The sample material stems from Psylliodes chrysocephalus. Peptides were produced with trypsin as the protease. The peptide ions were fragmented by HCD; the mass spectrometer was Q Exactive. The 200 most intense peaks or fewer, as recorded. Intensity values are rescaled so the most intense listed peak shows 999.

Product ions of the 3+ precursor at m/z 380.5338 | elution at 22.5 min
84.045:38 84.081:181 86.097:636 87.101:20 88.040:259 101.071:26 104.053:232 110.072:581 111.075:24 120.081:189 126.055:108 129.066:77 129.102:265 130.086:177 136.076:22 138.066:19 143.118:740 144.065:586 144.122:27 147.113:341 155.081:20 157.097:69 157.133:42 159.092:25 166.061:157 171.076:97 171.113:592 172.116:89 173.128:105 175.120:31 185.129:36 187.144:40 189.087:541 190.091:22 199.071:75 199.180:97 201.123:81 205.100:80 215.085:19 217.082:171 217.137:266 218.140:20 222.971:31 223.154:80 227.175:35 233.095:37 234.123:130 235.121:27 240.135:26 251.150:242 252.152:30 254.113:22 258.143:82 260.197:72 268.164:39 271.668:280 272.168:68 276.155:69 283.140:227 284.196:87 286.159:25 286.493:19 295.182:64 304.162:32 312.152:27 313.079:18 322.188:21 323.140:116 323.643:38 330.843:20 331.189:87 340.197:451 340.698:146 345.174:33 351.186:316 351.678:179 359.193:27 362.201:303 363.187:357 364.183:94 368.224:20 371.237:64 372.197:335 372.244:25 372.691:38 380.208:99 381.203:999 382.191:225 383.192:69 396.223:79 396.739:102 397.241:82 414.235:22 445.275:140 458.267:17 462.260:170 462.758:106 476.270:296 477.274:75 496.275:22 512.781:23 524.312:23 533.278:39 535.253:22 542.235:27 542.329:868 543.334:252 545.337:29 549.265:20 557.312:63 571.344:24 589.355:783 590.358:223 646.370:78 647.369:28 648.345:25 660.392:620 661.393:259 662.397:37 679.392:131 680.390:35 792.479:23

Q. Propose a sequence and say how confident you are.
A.
#1 DTMIHPGQLK (secure, 99%)

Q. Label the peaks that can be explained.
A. 84.045: imm. Q-NH3, 84.081: imm. K-NH3, 86.097: imm. L/I, 87.101: imm. L/I M+1, 88.040: a1+, 101.071: imm. Q, 104.053: imm. M, 110.072: imm. H, 111.075: imm. H M+1, 129.102: y1-H2O+, 130.086: y1-NH3+, 147.113: y1+, 189.087: a2+, 190.091: a2+ M+1, 199.071: b2-H2O+, 217.082: b2+, 260.197: y2+, 271.668: y5++, 272.168: y5++ M+1, 283.140: internal-PGQ, 340.197: y6++, 340.698: y6++ M+1, 382.191: internal-MIH, 383.192: internal-MIH M+1, 396.223: internal-PGQL, 396.739: y7++, 397.241: y7++ M+1, 445.275: y4+, 462.260: y8++, 462.758: y8++ M+1, 512.781: y9++, 542.329: y5+, 543.334: y5+ M+1, 679.392: y6+, 680.390: y6+ M+1, 792.479: y7+